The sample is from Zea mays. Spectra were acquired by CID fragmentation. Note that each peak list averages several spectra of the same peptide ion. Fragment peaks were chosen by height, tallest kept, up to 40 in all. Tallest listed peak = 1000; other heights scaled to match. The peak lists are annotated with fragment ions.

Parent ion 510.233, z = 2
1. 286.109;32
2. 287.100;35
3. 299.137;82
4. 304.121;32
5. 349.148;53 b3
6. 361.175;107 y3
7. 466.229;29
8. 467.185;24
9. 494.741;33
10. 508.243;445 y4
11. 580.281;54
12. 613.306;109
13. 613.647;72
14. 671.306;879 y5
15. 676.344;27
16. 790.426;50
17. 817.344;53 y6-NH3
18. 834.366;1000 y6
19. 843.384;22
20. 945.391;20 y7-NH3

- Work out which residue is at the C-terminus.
  R (arginine).

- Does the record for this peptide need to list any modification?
  Modifications to report: none.

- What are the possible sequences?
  {"GQYYFEGR": "99%"}